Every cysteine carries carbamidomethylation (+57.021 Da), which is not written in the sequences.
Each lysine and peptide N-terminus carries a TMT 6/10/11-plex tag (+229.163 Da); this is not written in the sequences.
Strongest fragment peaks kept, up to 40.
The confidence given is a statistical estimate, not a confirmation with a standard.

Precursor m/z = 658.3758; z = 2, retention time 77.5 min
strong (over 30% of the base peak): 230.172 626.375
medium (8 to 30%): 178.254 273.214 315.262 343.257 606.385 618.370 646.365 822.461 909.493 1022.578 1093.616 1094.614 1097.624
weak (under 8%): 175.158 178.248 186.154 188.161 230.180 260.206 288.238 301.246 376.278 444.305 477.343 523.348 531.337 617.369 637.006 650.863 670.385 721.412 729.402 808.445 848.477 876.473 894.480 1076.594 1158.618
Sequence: LTSDM(ox)FK 99%
Modified residues: oxidation on M5
Elemental formula: C53[13C]8H100N10[15N]2O17S
Mass error: +8.5 ppm
Explained intensity: 64%
Backbone bonds with an ion: 6 of 6
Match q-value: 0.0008
Protein: DUF1330 domain-containing protein (Dhaf_0517, B8FUT8)
Position in protein: 67-73
Termini: one end was not made by the enzyme
Stretches of unproven order: none
Assignments: y1 +K (376.28), y2 +F (523.35), y3 +M(ox) (670.39), b1 +L (343.26), b2 +T (444.31), b3 +S (531.34), b4 +D (646.37), y3-64 (606.39), y4-64 (721.41), y5-64 (808.45), y6-64 (909.49), b5-64 (729.40), b6-64 (876.47), a1 (315.26), a4 (618.37), precursor-64^2 (626.38), whole tag (230.17)

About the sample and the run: The material is from Desulfitobacterium hafniense DCB-2. Experimental condition: strain: DCB-2; material: cells; extract: OFF-Gel peptide fraction; fraction: 03. Cleavage enzyme: trypsin. Instrument: Orbitrap Fusion Lumos; fragmentation: HCD.